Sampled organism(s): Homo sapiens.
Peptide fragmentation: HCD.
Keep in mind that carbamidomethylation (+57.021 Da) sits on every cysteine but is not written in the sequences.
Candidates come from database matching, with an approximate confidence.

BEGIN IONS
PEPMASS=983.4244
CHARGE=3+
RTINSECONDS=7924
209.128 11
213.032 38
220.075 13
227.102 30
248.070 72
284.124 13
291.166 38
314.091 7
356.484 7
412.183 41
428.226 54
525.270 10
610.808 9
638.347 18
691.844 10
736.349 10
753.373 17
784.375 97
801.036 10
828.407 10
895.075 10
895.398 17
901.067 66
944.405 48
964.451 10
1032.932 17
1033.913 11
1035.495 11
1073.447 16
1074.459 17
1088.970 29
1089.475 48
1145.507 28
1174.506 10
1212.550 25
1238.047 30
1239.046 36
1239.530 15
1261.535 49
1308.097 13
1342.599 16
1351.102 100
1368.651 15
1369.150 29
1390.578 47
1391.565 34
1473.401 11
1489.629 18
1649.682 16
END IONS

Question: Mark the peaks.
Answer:
mz,ion
1351.10,y24^2+
784.38,y7
248.07,b2
901.07,y24^3+
428.23,y4
1261.54,y11
944.41,y8
1089.48,y19^2+ isotope
1390.58,y12
412.18,int. PEGQ
291.17,y3
227.10,int. PE
1238.05,y22^2+
1088.97,y19^2+
1145.51,y20^2+
638.35,int. PEGQLL
1489.63,y13
1074.46,y9 isotope
1073.45,y9
1342.60,y24-17^2+
1649.68,y14
220.08,a2
284.12,int. PEG
1174.51,y10
525.27,int. PEGQL

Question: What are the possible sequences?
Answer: SCPEGQLLDEGLCVESTECPCVHSGK
Match probability: 99%